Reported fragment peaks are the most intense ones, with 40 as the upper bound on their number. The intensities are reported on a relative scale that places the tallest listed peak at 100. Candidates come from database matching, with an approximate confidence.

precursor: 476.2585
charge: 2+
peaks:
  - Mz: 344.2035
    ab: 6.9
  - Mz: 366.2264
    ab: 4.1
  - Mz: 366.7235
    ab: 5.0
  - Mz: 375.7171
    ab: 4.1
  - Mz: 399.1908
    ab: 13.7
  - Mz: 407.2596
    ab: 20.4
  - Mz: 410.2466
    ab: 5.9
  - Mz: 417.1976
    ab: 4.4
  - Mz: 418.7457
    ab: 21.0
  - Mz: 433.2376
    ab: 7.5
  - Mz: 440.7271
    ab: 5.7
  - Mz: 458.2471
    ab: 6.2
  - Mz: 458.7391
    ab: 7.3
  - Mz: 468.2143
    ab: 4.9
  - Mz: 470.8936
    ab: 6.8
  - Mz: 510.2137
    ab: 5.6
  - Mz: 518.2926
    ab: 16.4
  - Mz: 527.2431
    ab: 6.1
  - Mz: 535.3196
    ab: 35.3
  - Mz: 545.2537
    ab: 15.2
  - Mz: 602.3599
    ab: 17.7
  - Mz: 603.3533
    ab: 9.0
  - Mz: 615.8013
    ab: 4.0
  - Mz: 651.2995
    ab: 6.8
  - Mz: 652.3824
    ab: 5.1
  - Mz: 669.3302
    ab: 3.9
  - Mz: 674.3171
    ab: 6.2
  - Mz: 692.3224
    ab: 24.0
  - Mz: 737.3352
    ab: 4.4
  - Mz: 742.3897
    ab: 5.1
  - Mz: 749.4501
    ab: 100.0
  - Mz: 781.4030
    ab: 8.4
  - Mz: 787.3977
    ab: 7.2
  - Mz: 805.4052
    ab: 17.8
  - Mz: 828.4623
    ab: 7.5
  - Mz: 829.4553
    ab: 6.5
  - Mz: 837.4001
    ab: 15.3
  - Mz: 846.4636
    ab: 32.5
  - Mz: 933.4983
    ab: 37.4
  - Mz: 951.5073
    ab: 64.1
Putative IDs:
#1 DSK[+86.0368]QFLK [0.75]
Fragment ions: b3-18 (399.1908), y3 (407.2596), b3 (417.1976), y6^2 (418.7457), y4-17 (518.2926), b4-18 (527.2431), y4 (535.3196), b4 (545.2537), b5-18 (674.3171), b5 (692.3224), y5 (749.4501), b6-18 (787.3977), b6 (805.4052), prec (951.5073)

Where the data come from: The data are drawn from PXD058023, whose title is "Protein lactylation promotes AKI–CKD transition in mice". Sampled organism(s): Mus musculus. Cleavage enzyme: trypsin. Instrument of acquisition: timsTOF Pro. The software merged each recognised isotope cluster into one peak at charge 1.